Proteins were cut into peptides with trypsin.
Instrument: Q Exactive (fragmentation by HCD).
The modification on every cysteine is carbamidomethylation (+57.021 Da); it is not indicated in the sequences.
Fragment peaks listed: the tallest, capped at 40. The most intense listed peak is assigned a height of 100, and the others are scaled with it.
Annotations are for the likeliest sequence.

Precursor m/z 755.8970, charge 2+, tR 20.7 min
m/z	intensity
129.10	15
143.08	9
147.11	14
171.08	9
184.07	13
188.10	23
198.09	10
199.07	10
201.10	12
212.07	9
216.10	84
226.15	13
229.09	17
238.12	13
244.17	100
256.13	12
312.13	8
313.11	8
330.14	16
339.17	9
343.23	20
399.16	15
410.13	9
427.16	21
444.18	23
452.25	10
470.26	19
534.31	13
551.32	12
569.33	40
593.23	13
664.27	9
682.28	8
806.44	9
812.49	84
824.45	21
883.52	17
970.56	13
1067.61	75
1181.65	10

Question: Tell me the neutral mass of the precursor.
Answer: Using (m/z − 1.00728) × 2, the mass is 1509.779 Da.

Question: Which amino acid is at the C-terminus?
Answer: That is lysine (K).

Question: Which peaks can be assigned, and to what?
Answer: y1 +K 147.11, y2 +P 244.17, y3 +V 343.23, y8 812.49, y9 +A 883.52, y10 +S 970.56, y11 +P 1067.61, y11(2+) 534.31, y12 +N 1181.65, b2 +NT 216.10, b3 +N 330.14, b4 +N 444.18, y1-H2O 129.10, y2-H2O 226.15, b2-H2O 198.09, b2-NH3 199.07, b3-H2O 312.13, b3-NH3 313.11, b4-NH3 427.16, b7-NH3 682.28, a2 188.10, internal-NN-CO 201.10, internal-NN 229.09, internal-PSA-H2O 238.12, internal-PSA 256.13, internal-PGTTI 470.26, internal-PGTTIV 569.33

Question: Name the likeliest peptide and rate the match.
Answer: NTNNPSAPGTTIVPK (confident)

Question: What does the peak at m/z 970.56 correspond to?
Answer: Ion: y10. m/z: 970.56. Corresponds to the last 10 residues (SAPGTTIVPK), charge 1+.

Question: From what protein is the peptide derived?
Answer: Aspartokinase (Cthe_1375, A3DF78, Acetivibrio thermocellus), residues 276 to 290.